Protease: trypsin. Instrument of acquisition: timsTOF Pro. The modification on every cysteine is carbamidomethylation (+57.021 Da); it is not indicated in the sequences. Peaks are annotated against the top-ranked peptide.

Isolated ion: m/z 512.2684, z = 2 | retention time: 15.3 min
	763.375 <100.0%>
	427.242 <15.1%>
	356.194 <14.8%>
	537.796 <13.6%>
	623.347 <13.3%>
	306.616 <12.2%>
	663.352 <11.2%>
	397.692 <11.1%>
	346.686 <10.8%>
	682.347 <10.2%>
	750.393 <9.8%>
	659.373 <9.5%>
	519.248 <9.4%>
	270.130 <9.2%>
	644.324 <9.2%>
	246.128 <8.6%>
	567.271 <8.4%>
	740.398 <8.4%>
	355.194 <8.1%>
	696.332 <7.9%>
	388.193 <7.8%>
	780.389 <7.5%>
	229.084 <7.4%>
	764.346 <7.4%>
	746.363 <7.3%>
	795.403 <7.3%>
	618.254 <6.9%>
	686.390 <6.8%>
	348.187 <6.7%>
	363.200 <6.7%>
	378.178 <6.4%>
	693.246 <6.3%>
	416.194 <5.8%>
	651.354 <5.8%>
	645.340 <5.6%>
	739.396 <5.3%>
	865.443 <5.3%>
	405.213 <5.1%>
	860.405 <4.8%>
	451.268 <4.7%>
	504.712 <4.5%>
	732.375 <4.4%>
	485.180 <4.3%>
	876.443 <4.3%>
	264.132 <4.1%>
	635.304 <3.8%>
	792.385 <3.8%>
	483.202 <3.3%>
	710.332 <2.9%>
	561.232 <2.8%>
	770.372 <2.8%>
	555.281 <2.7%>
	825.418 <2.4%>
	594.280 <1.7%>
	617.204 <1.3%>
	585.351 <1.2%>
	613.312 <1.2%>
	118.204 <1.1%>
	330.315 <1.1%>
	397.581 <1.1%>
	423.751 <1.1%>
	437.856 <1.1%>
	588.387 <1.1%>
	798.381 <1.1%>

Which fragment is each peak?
[(348.19, "y3 +SNK"), (405.21, "y4 +G"), (519.25, "y5 +N"), (876.44, "y8 +LPF"), (763.38, "b7"), (746.36, "b7-NH3"), (860.41, "b8-NH3"), (416.19, "internal PFNG")]

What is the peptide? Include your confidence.
FLPFNGSNK (0.95)

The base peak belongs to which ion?
You are looking at b7 at m/z 763.375, which corresponds to the first 7 residues (FLPFNGS), charge 1+.